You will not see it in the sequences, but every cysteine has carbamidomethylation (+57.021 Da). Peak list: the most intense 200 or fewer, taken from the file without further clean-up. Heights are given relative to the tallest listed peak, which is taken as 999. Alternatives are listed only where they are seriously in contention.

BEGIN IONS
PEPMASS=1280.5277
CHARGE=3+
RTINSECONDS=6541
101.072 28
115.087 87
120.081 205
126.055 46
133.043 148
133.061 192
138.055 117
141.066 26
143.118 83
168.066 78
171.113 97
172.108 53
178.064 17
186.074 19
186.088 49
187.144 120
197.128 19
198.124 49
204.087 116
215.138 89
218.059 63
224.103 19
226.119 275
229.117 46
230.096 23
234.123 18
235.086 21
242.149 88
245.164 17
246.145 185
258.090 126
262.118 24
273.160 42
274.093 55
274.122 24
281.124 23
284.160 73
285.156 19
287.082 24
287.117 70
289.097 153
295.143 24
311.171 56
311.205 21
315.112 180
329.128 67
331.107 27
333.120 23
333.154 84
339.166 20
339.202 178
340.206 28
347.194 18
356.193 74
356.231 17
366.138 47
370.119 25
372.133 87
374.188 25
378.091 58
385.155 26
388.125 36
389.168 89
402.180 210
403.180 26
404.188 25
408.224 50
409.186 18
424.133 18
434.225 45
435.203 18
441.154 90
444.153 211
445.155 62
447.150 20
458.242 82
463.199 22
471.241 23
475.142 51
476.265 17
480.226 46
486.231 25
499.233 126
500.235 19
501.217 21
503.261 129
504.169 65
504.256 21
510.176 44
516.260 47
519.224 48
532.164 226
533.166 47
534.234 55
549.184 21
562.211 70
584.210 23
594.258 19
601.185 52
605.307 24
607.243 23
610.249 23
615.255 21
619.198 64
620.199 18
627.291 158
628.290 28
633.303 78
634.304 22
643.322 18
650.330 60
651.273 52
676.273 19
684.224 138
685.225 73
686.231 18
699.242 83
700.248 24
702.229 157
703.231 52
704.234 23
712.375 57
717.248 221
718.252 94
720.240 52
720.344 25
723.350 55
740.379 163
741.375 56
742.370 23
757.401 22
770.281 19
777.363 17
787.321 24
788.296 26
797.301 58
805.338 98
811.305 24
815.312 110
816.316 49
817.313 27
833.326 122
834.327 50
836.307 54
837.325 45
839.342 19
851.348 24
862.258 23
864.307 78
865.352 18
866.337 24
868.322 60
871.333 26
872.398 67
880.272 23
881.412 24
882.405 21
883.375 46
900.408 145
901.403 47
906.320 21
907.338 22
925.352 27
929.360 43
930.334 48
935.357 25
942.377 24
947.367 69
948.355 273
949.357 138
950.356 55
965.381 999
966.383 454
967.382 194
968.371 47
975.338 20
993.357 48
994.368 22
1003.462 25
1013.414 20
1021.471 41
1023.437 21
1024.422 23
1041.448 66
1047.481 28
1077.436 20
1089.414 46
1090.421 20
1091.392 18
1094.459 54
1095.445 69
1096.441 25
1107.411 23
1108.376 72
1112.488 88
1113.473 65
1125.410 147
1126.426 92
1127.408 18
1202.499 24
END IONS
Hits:
* AVANFFSGSCAPCADGTDFPQLCQLCPGCGCSTLN (90%)
Elemental formula: C158H239N45O55S6; Calculated monoisotopic mass: 3838.5612 Da; Mass error: +0.0 ppm; Share of listed intensity explained: 51%; Bonds covered: 18 of 34; From protein: Serotransferrin (TF, P02787); Residues the ladder does not order: A1-V2, S7-S9, P12-L25
Fragment matches:
101.072  immonium Q
120.081  immonium F
133.043  immonium C(cam)
133.061  y1+
143.118  a2+
171.113  b2+
229.117  y2-NH3+
242.149  b3+
246.145  y2+
285.156  internal VAN
315.112  internal CPG
329.128  internal CAP
333.154  internal ANF
339.166  b4-NH3+
339.202  internal PQL
340.206  internal PQL 13C
347.194  y3+
356.193  b4+
372.133  internal PGCG
378.091  internal CGC
402.180  internal QLC
403.180  internal QLC 13C
409.186  internal NFF
434.225  y4+
444.153  internal PCAD
445.155  internal PCAD 13C
475.142  internal CPGC
480.226  internal ANFF
486.231  b5-NH3+
499.233  internal PQLC
500.235  internal PQLC 13C
503.261  b5+
532.164  internal PGCGC
533.166  internal PGCGC 13C
562.211  internal CQLC
594.258  y5+
619.198  internal PGCGCS
620.199  internal PGCGCS 13C
627.291  internal PQLCQ
628.290  internal PQLCQ 13C
633.303  b6-NH3+
634.304  b6-NH3+ 13C
650.330  b6+
651.273  y6+
740.379  internal PQLCQL
777.363  b8-NH3+
811.305  y7+
868.322  y8+
881.412  b9+
947.367  y9-H2O+
948.355  y9-NH3+
949.357  y9-NH3+ 13C
950.356  y9-NH3+ 13C2
965.381  y9+
966.383  y9+ 13C
967.382  y9+ 13C2
1023.437  b10-H2O+
1024.422  b10-NH3+
1041.448  b10+
1095.445  b11-NH3+
1096.441  b11-NH3+ 13C
1107.411  y10-H2O+
1108.376  y10-NH3+
1112.488  b11+
1125.410  y10+

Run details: Species of origin: Homo sapiens. Experimental condition: material: cerebrospinal fluid; method: label-free nanoLC-MS/MS, Q Exactive DDA Top12. Fragmentation type: HCD.